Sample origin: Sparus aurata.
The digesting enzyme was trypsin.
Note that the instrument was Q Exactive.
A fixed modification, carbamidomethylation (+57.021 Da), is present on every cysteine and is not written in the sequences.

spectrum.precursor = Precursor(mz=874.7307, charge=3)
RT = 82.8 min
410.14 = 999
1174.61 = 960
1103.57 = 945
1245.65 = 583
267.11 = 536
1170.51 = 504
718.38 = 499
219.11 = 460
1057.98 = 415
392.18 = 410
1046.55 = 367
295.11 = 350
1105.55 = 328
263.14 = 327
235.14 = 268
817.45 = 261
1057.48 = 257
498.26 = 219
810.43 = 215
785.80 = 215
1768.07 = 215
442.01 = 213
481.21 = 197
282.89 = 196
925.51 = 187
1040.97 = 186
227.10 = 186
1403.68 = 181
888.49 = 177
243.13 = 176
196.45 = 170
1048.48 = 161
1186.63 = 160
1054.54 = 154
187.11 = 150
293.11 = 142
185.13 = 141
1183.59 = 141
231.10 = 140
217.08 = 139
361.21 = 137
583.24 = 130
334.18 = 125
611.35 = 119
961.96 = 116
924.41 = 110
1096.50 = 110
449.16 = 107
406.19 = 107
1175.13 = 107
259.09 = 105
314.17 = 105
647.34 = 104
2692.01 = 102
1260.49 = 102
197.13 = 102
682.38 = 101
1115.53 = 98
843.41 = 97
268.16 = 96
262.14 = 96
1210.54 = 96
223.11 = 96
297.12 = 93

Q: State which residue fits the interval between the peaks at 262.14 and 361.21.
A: The peaks are 99.07 apart, matching valine (V) with residue mass 99.07.

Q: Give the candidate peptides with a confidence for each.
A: YMDVPENNQQGYEEGSVALHVDK - 0.99

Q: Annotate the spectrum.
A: 262.14 -> y2, 267.11 -> a2, 295.11 -> b2, 361.21 -> y3, 410.14 -> b3, 498.26 -> y4, 583.24 -> PENNQ internal, 611.35 -> y5, 682.38 -> y6, 925.51 -> y9, 1048.48 -> y19-18^2, 1054.54 -> y10, 1057.48 -> y19^2, 1057.98 -> y19^2+i, 1183.59 -> y11, 1403.68 -> y13
Probable second peptide in the scan: VYELAAGGTAVGTGLNTR [z=2] - 263.14 -> b2, 392.18 -> b3, 647.34 -> b6, 718.38 -> y7, 817.45 -> y8, 888.49 -> y9, 1046.55 -> y11, 1103.57 -> y12, 1174.61 -> y13, 1245.65 -> y14